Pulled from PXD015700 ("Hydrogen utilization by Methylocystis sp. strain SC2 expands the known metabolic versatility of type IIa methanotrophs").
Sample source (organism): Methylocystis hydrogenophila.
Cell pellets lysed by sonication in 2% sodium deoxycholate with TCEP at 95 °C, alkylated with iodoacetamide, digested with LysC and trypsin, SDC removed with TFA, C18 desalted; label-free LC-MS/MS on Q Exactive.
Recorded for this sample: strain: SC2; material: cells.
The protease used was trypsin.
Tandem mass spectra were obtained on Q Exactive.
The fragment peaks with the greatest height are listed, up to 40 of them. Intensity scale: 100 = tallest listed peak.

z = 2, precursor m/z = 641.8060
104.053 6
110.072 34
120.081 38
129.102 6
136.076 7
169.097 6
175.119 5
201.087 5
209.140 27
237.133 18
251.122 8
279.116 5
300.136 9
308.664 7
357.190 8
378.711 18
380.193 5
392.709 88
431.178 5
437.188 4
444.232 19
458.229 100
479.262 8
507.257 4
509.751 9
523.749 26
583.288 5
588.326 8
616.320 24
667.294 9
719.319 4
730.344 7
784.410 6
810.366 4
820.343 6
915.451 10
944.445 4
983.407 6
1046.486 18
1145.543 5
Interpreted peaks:
mz,ion
667.294,y6
1145.543,y10
237.133,b2
479.262,b4
616.320,b5
308.664,b5++
357.190,b6++
784.410,b7
392.709,b7++
915.451,b8
458.229,b8++
1046.486,b9
523.749,b9++
209.140,a2
588.326,a5
169.097,internal-PA
251.122,internal-MF-CO
279.116,internal-MF
300.136,internal-PAM
380.193,internal-IEH
431.178,internal-PAMM
104.053,imm M
110.072,imm H
120.081,imm F
Rank 1: HVIEHPAMMFA
Estimated confidence: secure
PTMs: none; Theoretical neutral mass: 1281.5998 Da; Mass error: -1.9 ppm; Explained intensity: 81%; Bonds covered: 8 of 10; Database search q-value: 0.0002
Probably mixed in: HAGGNPANFLDVGGGASPER [z=3] - y1 175.119, b5 437.188, b8 719.319, y8 730.344, y10 944.445